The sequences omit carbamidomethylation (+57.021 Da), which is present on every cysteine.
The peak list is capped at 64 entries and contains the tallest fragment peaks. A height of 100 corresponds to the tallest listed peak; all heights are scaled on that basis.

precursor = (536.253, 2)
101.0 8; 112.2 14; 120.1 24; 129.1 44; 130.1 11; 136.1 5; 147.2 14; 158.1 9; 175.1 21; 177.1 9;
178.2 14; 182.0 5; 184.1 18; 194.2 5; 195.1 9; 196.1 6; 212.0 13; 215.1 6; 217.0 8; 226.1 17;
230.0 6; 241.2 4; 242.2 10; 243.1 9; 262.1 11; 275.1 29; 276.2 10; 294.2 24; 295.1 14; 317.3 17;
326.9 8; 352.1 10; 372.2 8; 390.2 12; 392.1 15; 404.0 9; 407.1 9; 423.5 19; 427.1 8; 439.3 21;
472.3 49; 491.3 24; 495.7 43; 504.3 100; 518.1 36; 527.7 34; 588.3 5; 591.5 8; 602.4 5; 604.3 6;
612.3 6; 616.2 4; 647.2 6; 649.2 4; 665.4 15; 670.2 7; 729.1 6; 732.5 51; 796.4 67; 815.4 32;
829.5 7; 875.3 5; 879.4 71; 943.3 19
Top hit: KMM[+15.9949]EIM[+15.9949]TR
Probability: 60%
Close rivals: KM[+15.9949]MEIM[+15.9949]TR (prob. 20%); KM[+15.9949]M[+15.9949]EIMTR (prob. 15%)
The doubt is over which residue is modified.
Neutral mass: 1070.491 Da
Labelled peaks for the first candidate:
- a1+, 101.0
- y1-NH3+, 158.1
- y1+, 175.1
- b2-H2O+, 242.2
- b3-NH3+, 390.2
- b3+, 407.1
- y7++, 472.3
- b4-H2O+, 518.1
- p-H2O++, 527.7
- y5-H2O+, 647.2
- b5+, 649.2
- y5+, 665.4
- b6+, 796.4
- b7-H2O+, 879.4
- y7+, 943.3

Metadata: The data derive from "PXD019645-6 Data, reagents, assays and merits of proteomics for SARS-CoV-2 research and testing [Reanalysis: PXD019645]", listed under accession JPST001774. Enzyme: trypsin. Tandem mass spectra were obtained on Orbitrap Fusion Lumos. The fragment scans are low resolution (about ±0.5 m/z).